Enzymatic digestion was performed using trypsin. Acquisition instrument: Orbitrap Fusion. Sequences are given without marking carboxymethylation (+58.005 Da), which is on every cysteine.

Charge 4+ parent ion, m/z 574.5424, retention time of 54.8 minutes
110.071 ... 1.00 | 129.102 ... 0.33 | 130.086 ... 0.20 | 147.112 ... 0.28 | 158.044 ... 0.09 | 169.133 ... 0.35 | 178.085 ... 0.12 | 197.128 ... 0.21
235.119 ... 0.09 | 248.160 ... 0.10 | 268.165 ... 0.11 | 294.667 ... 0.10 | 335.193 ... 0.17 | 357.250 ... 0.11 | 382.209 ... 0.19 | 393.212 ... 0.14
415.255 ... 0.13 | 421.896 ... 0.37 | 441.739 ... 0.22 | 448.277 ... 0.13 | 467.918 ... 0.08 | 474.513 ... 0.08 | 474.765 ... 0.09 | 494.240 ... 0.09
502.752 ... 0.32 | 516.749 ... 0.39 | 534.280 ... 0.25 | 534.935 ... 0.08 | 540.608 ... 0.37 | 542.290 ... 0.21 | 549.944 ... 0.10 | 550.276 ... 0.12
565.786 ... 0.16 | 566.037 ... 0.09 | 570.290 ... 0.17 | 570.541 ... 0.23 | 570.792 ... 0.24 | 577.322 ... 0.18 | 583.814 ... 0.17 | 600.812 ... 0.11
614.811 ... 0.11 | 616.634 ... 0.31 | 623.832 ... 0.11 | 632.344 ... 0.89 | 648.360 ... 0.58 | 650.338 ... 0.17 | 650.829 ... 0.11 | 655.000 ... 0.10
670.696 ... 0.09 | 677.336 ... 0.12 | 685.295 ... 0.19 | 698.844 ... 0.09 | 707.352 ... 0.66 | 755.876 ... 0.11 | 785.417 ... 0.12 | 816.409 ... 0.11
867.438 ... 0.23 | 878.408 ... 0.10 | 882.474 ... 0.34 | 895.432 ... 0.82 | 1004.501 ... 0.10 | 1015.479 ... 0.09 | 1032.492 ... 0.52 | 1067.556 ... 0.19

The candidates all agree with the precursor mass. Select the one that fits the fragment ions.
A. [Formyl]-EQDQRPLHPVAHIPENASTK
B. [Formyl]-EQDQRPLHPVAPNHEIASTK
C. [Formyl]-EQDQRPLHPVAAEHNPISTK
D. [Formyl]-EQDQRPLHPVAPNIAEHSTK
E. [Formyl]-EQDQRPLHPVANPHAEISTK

[Formyl]-EQDQRPLHPVANPHAEISTK (E).

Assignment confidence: 0.90
Marked peaks:
- 147.112: y1
- 248.160: y2
- 335.193: y3
- 448.277: y4
- 577.322: y5
- 648.360: y6
- 785.417: y7
- 393.212: y7++
- 882.474: y8
- 441.739: y8++
- 1067.556: y10
- 534.280: y10++
- 583.814: y11++
- 632.344: y12++
- 421.896: y12+++
- 474.513: y17++++
- 670.696: y18+++
- 158.044: b1
- 685.295: b5
- 895.432: b7
- 1032.492: b8
- 516.749: b8++
- 614.811: b10++
- 707.352: b12++
- 755.876: b13++
- 549.944: b14+++
- 616.634: b16+++
- 129.102: y1-H2O
- 130.086: y1-NH3
- 623.832: y12-NH3++
- 878.408: b7-NH3
- 698.844: b12-NH3++
- 867.438: a7
- 1004.501: a8
- 570.290: parent-NH3++++
- 169.133: int(PV-CO)
- 197.128: int(PV)
- 235.119: int(HP)
- 268.165: int(PVA)
- 382.209: int(PVAN)
- 110.071: Imm-H
- 474.765: y17++++ isotope
- 550.276: b14+++ isotope
- 570.541: parent-NH3++++ isotope
- 570.792: parent-NH3++++ 2nd isotope